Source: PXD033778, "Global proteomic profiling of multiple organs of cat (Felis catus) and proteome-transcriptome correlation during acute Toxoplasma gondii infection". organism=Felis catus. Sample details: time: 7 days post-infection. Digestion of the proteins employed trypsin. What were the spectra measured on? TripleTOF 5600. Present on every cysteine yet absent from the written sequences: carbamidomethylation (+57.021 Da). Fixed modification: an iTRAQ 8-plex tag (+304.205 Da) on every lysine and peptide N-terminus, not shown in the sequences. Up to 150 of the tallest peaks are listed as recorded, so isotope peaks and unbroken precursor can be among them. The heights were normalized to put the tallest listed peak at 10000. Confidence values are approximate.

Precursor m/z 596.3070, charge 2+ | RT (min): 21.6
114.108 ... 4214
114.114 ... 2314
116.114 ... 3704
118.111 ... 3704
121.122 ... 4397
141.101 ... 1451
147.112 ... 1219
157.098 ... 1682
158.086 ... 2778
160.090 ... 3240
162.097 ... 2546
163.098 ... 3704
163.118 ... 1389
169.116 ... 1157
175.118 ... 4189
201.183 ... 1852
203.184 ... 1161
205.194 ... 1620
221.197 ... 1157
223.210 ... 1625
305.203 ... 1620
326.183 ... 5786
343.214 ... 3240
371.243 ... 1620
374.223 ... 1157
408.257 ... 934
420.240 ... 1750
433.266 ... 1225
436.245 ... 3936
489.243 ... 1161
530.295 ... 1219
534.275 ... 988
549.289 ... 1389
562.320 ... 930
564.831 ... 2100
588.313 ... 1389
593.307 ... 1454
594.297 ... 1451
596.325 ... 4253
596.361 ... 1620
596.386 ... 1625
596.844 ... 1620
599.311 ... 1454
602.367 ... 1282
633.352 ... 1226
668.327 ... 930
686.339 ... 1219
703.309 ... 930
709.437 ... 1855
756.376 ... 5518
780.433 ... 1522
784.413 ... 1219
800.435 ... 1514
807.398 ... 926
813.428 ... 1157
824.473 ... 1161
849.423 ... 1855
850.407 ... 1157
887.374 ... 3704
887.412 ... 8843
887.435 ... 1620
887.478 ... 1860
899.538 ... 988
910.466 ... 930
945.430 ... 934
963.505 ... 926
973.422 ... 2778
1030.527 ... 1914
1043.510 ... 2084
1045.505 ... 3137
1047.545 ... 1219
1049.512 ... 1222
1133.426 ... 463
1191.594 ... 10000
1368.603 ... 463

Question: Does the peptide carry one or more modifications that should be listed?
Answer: None.

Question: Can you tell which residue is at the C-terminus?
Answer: It is arginine (R).

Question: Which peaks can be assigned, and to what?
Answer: 326.18 y3-NH3; 756.38 y6; 121.12 tag reporter; 114.11 tag reporter; 175.12 y1; 436.25 b1; 116.11 tag reporter; 118.11 tag reporter; 343.21 y3; 114.11 tag reporter; 849.42 b4; 593.31 y5; 599.31 b2; 686.34 b3; 489.24 y4-NH3; 408.26 a1; 668.33 b3-H2O

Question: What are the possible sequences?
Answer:
1. MYSYPAR (prob. 95%)